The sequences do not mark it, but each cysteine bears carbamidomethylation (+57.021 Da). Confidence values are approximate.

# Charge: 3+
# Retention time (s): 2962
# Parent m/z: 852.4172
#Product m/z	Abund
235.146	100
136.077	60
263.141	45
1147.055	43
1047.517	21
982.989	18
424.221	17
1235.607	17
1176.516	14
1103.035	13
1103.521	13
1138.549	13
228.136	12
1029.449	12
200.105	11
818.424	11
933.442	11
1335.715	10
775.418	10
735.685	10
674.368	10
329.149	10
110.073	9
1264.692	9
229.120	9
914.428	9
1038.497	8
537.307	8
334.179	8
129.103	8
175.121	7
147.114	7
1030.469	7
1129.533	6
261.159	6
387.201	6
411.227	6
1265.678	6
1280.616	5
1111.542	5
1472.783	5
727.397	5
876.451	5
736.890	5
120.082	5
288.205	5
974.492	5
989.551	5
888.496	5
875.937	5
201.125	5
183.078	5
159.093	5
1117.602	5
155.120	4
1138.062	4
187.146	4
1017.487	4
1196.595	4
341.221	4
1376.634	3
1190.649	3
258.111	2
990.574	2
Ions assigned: y1 = 147.114, y2 = 261.159, y3 = 424.221, y4 = 537.307, y5 = 674.368, y6 = 775.418, y7 = 888.496, y8 = 989.551, y9 = 1117.602, y10 = 1264.692, y11 = 1335.715, y12 = 1472.783, y12^2+ = 736.890, y13^2+ = 818.424, y14^2+ = 875.937, y15^2+ = 933.442, y16^2+ = 982.989, y17^2+ = 1047.517, y18^2+ = 1111.542, y19^2+ = 1147.055, y20^2+ = 1196.595, b2 = 263.141, b3 = 334.179, y1-18 = 129.103, y17-18^2+ = 1038.497, y18-17^2+ = 1103.035, y19-18^2+ = 1138.062, y19-17^2+ = 1138.549, a2 = 235.146, AQ internal = 200.105, EV-28 internal = 201.125, EV internal = 229.120, QE internal = 258.111, AQE internal = 329.149, immonium H = 110.073, immonium F = 120.082, immonium Y = 136.077
Rank 1: YVAQEVDDYHAFQTLTHIYNK
Confidence: 0.99
Elemental formula: C117H167N29O36; Theoretical neutral mass: 2554.2129 Da; Error: +6.6 ppm; Share of listed intensity explained: 74%; Protein: UDP-glucose:glycoprotein glucosyltransferase 1 (UGGT1, Q9NYU2); Position in protein: 557-577; Protein's organism: Homo sapiens; Order not shown by the fragments: none

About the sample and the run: The sample was sourced from Homo sapiens. Fragment ions were generated by HCD.